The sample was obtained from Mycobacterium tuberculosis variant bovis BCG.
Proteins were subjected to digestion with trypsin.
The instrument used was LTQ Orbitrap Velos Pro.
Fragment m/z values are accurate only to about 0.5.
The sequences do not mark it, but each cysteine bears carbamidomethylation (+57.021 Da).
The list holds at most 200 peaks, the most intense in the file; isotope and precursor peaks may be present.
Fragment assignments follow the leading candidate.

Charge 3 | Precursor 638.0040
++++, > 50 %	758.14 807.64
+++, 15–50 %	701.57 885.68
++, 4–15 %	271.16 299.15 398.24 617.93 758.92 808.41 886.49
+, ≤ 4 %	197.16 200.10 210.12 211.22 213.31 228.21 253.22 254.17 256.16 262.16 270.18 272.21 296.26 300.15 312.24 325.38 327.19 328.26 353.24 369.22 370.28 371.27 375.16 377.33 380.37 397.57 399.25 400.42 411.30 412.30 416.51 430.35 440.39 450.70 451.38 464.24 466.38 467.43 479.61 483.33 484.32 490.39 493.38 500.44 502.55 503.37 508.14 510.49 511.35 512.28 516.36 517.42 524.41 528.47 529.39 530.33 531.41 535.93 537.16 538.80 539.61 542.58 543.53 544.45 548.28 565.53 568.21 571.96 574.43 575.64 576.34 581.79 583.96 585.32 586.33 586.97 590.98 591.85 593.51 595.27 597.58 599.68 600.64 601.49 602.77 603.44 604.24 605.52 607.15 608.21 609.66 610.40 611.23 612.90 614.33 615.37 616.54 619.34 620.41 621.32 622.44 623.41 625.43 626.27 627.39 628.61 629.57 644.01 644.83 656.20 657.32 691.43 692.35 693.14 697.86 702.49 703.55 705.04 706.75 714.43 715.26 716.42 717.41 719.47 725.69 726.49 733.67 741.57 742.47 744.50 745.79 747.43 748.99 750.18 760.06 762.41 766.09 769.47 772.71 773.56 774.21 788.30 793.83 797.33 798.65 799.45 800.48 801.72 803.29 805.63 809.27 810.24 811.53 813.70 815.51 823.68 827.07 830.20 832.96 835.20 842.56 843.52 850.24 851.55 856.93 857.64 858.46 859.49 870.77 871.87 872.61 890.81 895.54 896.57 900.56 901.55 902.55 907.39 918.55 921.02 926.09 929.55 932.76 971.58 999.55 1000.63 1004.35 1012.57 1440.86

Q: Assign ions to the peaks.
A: 799.45 = y6 | 900.56 = y7 | 701.57 = y12(2+) | 758.14 = y13(2+) | 807.64 = y14(2+) | 538.80 = y14(3+) | 885.68 = y16(2+) | 299.15 = b4 | 398.24 = b5 | 511.35 = b6 | 626.27 = b7 | 271.16 = a4 | 370.28 = a5 | 399.25 = b5 M+1 | 512.28 = b6 M+1 | 627.39 = b7 M+1 | 800.48 = y6 M+1 | 901.55 = y7 M+1

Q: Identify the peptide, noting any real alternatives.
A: AAGVVIDDTAVTPQYVHR - 99%

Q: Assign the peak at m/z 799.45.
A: m/z 799.45 is labelled y6, which refers to the last 6 residues (PQYVHR), charge 1+.

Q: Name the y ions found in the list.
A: y6, y7, y12, y13, y14 and y16.

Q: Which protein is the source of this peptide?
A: Inner membrane protein YedI (yedI, A0A1K2V0Q2), residues 382 to 399; the same sequence is also encoded elsewhere (other genes: 1).

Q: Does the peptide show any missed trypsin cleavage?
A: No, none.